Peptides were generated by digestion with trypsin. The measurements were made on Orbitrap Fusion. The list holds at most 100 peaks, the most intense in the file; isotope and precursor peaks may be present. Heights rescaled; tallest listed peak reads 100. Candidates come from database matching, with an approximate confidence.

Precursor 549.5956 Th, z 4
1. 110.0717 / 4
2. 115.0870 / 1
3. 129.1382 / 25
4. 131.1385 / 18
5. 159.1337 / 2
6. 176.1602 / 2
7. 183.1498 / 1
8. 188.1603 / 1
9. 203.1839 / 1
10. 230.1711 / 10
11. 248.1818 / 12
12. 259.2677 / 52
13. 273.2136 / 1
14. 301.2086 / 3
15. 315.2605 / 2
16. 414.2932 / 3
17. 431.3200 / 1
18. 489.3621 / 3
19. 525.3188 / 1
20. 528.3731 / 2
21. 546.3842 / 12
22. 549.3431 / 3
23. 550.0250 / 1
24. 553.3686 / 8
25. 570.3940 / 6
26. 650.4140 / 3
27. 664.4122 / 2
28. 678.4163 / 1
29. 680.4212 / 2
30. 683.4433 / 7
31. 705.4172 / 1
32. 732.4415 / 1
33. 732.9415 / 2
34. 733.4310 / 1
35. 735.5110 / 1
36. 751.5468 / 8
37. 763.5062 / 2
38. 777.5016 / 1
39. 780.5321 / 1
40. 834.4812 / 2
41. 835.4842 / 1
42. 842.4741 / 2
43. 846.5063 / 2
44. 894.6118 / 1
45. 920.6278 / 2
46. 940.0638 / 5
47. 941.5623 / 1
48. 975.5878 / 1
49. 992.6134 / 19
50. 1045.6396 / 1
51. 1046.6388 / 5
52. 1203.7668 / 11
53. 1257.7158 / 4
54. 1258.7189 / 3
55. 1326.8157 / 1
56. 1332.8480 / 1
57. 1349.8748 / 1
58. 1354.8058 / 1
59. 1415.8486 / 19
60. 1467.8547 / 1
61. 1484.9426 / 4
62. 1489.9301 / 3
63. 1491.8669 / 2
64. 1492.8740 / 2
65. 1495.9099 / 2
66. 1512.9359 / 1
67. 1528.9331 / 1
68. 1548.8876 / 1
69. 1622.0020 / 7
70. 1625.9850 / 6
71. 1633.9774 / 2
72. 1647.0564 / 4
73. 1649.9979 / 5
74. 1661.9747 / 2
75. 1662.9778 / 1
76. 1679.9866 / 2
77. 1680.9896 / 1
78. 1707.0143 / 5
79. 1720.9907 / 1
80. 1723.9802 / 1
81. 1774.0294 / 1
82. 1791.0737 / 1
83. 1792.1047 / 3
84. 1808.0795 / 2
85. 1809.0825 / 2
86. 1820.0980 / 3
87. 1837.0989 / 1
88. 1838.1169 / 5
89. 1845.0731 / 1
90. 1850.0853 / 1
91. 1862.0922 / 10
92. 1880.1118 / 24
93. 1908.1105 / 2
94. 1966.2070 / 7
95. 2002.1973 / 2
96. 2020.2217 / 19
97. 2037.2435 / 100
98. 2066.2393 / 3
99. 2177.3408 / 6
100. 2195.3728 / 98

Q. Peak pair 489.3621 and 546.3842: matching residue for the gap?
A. The match is glycine (G): gap 57.0221, residue mass 57.0215.

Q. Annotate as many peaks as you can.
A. Imm-H 110.0717; reporter 129.1382; reporter 131.1385; whole tag 230.1711; a1 273.2136; b1 301.2086; b2 414.2932; y2 489.3621; y3-H2O 528.3731; y3 546.3842; b3-NH3 553.3686; b3 570.3940; y4 683.4433; b5-NH3 763.5062; b5 780.5321; y5 846.5063; b7-NH3 975.5878; b7 992.6134; y6 1203.7668; b8-NH3 1332.8480; b8 1349.8748; y8 1415.8486; a9 1484.9426; b9-NH3 1495.9099; b9 1512.9359; y9 1528.9331; a10 1622.0020; y10 1625.9850; b10 1649.9979; b11 1707.0143; a12 1792.1047; b12 1820.0980; p 2195.3728

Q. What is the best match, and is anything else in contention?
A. [TMT6plex]-ALRPLPDK[TMT6plex]YHGLK[TMT6plex] (0.99)

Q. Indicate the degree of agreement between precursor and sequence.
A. Using the theoretical m/z of 549.5962, one obtains an error of -1.2 ppm.

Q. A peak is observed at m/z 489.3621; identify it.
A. m/z 489.3621 represents y2, namely the last 2 residues (LK), charge 1+.